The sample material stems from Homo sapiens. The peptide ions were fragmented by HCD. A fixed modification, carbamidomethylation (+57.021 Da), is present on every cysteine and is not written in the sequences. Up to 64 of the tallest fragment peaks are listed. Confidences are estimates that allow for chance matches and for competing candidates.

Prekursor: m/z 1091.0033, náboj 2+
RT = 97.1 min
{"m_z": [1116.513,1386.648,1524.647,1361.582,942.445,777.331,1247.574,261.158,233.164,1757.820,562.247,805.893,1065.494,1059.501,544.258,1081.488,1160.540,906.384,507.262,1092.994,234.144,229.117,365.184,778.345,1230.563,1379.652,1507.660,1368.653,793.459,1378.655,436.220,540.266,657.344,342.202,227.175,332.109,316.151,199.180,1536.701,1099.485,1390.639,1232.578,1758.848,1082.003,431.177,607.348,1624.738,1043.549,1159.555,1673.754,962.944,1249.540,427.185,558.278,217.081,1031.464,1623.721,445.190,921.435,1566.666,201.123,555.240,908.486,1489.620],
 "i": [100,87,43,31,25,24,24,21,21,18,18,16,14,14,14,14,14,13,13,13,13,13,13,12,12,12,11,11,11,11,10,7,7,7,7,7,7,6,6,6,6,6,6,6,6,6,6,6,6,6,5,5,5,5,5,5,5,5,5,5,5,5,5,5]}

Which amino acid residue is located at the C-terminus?
Lysine, K.

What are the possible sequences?
#1 LLDSEVYNMPLESQGDENK (very high, 99%)

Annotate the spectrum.
1116.51: y10, 1386.65: b12-18, 1524.65: y13, 1361.58: y12, 777.33: y7, 1247.57: y11, 261.16: y2, 562.25: y5, 1065.49: b9, 906.38: y8, 229.12: internal-LD, 1507.66: y13-17, 540.27: b5-18, 657.34: b6, 342.20: b3, 227.18: b2, 332.11: internal-DSE, 316.15: internal-LDS, 199.18: a2, 1099.49: y10-17, 1082.00: precursor-18^2, 431.18: internal-DSEV, 558.28: b5, 217.08: internal-SE, 1623.72: y14, 445.19: internal-LDSE, 201.12: internal-LD-28

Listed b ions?
b2, b3, b5, b6 and b9.

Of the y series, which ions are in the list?
y2, y5, y7, y8, y10, y11, y12, y13 and y14.

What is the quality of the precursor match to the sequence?
The m/z should be 1091.0044 in theory, so the error is -1.0 ppm.

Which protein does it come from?
Ankyrin repeat domain-containing protein 11 (ANKRD11, Q6UB99), residues 2558 to 2576.